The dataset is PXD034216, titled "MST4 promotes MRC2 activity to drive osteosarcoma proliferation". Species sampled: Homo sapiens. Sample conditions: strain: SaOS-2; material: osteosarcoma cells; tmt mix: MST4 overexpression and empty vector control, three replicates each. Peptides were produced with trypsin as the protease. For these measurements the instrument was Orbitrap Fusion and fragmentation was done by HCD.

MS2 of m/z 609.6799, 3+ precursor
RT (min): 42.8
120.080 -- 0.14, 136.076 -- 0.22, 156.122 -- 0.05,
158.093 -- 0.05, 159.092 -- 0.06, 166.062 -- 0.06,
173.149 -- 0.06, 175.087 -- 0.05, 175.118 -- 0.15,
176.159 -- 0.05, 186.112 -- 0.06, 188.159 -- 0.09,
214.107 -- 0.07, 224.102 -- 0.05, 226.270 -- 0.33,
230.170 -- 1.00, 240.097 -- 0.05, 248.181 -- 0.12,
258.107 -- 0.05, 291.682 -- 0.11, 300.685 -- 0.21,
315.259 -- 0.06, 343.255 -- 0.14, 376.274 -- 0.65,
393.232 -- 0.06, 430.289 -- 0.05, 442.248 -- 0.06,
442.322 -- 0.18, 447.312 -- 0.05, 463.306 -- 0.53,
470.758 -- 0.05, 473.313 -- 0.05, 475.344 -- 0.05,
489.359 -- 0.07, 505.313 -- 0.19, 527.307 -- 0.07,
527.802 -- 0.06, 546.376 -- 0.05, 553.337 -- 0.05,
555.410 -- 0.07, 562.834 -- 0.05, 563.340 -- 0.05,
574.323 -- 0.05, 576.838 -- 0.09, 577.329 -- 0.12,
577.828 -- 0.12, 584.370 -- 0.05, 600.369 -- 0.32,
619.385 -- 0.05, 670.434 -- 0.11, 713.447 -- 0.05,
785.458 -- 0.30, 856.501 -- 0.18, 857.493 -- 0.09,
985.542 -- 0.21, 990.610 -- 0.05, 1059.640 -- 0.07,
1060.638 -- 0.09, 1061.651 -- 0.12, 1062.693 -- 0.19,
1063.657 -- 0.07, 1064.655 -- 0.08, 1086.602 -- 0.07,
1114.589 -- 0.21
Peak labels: 376.274 is y1 +K(+229.16); 463.306 is y2 +S; 600.369 is y3 +H; 300.685 is y3²⁺; 713.447 is y4 +I; 343.255 is b1 +(+229.16)-L; 442.322 is b2 +V; 555.410 is b3 +L; 670.434 is b4 +D; 785.458 is b5 +D; 856.501 is b6 +A; 985.542 is b7 +E; 1114.589 is b8 +E; 291.682 is y3-H2O²⁺; 315.259 is a1; 230.170 is cleaved tag
Proposed peptide: (+229.16)-LVLDDAEEIHSK(+229.16) 0.99
PTMs: a TMT 6/10/11-plex tag on the N-terminus and a TMT 6/10/11-plex tag on K12
Molecular formula: C75[13C]8H137N17[15N]2O26
Calculated monoisotopic mass: 1826.0191 Da
Mass error: -0.7 ppm
Explained intensity: 52%
Bonds covered: 11 of 11
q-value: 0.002
Protein match: Small nuclear ribonucleoprotein E (SNRPE, P62304)
Precursor neutral mass: 1826.018 Da
Peptide ends: one end was not made by the enzyme
Order not shown by the fragments: none